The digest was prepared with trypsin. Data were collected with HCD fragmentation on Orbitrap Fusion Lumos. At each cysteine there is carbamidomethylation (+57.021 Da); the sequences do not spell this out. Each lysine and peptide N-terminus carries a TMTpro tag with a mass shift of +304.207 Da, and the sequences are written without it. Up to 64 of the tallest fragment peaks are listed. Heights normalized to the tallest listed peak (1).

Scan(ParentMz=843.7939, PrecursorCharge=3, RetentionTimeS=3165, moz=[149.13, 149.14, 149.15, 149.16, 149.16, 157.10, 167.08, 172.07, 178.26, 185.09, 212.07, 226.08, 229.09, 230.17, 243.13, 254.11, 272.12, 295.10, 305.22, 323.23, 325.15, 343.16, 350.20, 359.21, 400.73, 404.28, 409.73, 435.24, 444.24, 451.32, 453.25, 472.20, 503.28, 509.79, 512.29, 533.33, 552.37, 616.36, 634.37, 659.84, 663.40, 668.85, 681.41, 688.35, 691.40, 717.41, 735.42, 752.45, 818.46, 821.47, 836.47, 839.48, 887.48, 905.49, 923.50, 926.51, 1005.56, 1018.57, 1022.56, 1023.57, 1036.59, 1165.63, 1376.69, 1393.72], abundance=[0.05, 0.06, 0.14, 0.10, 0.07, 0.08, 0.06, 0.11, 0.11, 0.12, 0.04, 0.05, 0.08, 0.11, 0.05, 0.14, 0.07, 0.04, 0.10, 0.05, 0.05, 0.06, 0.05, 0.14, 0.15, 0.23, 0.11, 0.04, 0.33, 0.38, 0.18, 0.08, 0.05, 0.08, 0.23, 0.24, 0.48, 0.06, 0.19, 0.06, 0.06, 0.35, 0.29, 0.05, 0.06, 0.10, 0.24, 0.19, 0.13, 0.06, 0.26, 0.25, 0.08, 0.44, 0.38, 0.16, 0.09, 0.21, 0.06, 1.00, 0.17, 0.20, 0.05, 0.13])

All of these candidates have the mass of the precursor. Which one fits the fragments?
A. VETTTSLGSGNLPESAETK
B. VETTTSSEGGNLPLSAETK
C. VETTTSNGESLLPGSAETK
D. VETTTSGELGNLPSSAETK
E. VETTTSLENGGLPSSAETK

Select E (VETTTSLENGGLPSSAETK).

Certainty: very high, 99%
Annotation: 157.10 is int. PS-28 | 167.08 is int. PS-18 | 172.07 is int. NG | 185.09 is int. PS | 229.09 is int. NGG | 243.13 is int. LE | 254.11 is int. PSS-18 | 272.12 is int. PSS | 305.22 is whole tag | 343.16 is int. PSSA | 404.28 is b1 | 451.32 is y1 | 472.20 is int. PSSAE | 503.28 is y7-18(2+) | 512.29 is y7(2+) | 533.33 is b2 | 552.37 is y2 | 616.36 is b3-18 | 634.37 is b3 | 663.40 is y3-18 | 681.41 is y3 | 717.41 is b4-18 | 735.42 is b4 | 752.45 is y4 | 818.46 is b5-18 | 821.47 is y5-18 | 836.47 is b5 | 839.48 is y5 | 905.49 is b6-18 | 923.50 is b6 | 926.51 is y6 | 1005.56 is y7-18 | 1018.57 is b7-18 | 1023.57 is y7 | 1036.59 is b7 | 1165.63 is b8 | 1376.69 is b11-17 | 1393.72 is b11